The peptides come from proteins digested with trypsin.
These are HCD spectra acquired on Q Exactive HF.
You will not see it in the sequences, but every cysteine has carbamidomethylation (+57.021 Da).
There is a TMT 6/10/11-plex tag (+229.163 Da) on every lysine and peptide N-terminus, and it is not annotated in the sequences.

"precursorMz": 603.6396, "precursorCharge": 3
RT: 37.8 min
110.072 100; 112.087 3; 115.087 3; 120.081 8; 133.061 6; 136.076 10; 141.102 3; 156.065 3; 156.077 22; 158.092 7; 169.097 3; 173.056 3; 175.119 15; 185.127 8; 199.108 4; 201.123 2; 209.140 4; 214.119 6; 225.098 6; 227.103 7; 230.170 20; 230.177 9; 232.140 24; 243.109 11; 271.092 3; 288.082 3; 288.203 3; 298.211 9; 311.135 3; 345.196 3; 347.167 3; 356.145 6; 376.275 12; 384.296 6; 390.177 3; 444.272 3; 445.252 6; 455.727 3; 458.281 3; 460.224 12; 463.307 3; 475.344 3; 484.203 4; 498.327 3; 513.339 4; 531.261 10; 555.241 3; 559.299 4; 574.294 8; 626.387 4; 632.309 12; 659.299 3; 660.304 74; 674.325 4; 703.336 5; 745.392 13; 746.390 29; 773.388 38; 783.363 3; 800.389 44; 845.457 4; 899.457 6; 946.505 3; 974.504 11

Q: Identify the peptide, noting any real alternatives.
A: DDAEIHVPEEQAAR, 99%

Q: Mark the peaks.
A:
110.072	imm H
660.304	b4
800.389	y7
773.388	b5
230.170	whole tag
175.119	y1
745.392	a5
460.224	b2
632.309	a4
531.261	b3
574.294	y5
158.092	y1-NH3
227.103	internal PE
899.457	y8
445.252	y4
356.145	internal PEE
703.336	y6
199.108	internal PE-CO
484.203	internal PEEQ
112.087	imm R-NH3
345.196	b1
455.727	b6^2
783.363	y7-NH3
555.241	internal PEEQA